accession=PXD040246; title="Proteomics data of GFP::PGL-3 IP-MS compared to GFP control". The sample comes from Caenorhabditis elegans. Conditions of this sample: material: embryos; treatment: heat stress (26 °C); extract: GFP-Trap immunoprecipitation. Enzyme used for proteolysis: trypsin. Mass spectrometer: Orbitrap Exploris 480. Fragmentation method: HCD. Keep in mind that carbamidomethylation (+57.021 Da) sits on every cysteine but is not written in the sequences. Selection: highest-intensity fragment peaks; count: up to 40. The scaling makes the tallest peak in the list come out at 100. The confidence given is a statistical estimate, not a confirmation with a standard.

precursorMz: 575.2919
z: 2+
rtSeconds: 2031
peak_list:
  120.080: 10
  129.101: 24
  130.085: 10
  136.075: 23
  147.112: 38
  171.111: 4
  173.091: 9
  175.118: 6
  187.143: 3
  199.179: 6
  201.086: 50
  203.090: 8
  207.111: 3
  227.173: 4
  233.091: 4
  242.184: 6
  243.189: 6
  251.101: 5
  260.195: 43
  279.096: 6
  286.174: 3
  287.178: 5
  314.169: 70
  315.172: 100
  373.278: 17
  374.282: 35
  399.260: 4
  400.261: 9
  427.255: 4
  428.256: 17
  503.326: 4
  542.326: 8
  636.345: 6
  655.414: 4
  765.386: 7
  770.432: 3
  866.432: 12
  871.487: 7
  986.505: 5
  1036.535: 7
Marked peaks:
- 147.112: y1 +K
- 542.326: y5
- 655.414: y6 +L
- 770.432: y7 +D
- 871.487: y8 +T
- 986.505: y9 +D
- 279.096: b2 +YD
- 129.101: y1-H2O
- 130.085: y1-NH3
- 428.256: y4-NH3
- 251.101: a2
- 136.075: imm Y
Interpretation: YDTDLPNIAK 98%
Mods: none
Formula: C51H80N12O18
Error: -1.8 ppm
Intensity explained: 25%
Backbone bonds with an ion: 6 of 9
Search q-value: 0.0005
Source protein: Autophagy-related protein 11 C-terminal domain-containing protein (epg-7, Q22342)
Species: Caenorhabditis elegans
Neutral mass: 1148.569 Da
Stretches of unproven order: P6-A9